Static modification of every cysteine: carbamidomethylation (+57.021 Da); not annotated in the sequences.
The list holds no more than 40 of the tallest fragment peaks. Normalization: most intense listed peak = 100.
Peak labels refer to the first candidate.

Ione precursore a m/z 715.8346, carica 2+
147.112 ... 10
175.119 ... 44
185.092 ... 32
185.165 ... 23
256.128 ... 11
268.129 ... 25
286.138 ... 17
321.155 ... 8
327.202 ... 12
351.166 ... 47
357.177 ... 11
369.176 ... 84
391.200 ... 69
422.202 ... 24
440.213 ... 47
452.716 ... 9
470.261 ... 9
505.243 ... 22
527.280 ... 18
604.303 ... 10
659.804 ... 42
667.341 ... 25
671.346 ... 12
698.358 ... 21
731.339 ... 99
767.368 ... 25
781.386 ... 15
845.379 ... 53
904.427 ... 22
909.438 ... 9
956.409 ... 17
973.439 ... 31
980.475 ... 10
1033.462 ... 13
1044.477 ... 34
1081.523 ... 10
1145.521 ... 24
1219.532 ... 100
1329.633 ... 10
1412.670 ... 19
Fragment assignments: y1 +K at 147.112 | y3 +PM[+15.9949] at 391.200 | y4 +N at 505.243 | y6 +PE at 731.339 | y7 +N at 845.379 | y8 +Q at 973.439 | y9 +A at 1044.477 | y10 +T at 1145.521 | b2 +[+42.0106]-AA at 185.092 | b3 +T at 286.138 | y3-CH4SO at 327.202 | y6-CH4SO at 667.341 | y7-CH4SO at 781.386 | y8-CH4SO at 909.438 | y8-NH3 at 956.409 | y9-CH4SO at 980.475 | y10-CH4SO at 1081.523 | b3-H2O at 268.129 | b4-H2O at 369.176 | b5-H2O at 440.213
Match: [+42.0106]-AATTAQNPENPM[+15.9949]K
Probability: 99%
Elemental formula: C58H95N17O23S | Monoisotopic mass: 1429.6507 Da | Matched intensity: 57% | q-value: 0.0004 | Residues the ladder does not order: A1-A2, P8-E9, P11-M12

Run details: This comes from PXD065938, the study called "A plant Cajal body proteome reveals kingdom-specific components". organism=Nicotiana benthamiana. Sample conditions: material: leaf nuclear fractions and isolated Cajal bodies; extract: fluorescence-activated sorted nuclei and particles, crosslink reversed; method: label-free, Orbitrap Exploris 480, top20 HCD; pooled peak list. Proteolysis: trypsin. Fragment m/z values are singly charged equivalents where a charge could be assigned, and as recorded otherwise.